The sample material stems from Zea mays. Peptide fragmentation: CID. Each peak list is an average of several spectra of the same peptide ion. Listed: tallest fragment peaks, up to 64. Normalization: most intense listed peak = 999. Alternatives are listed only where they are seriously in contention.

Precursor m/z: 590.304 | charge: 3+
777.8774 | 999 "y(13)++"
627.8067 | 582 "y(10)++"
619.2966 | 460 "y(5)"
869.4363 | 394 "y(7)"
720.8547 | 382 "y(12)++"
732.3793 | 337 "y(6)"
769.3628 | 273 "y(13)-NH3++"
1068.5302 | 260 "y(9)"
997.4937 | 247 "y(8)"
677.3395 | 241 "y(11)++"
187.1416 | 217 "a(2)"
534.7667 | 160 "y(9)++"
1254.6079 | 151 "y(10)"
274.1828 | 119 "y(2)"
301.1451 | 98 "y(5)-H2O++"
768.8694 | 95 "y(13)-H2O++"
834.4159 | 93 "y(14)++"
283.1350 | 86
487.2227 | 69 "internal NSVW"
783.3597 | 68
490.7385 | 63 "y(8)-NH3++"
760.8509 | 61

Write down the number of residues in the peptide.
It contains 15 residues.

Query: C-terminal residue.
Arginine, R.

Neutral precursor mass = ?
Neutral mass = 3 × (m/z − 1.00728) = 1767.890 Da.

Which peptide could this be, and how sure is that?
TLNSVWAQHLSEEVR - almost certain

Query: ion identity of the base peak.
The signal at m/z 777.8774 is annotated y(13)++: the last 13 residues (NSVWAQHLSEEVR), charge 2+.

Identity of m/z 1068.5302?
m/z 1068.5302 corresponds to y(9), i.e. the last 9 residues (AQHLSEEVR), charge 1+.

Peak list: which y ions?
y2, y5, y6, y7, y8, y9, y10, y11, y12, y13 and y14.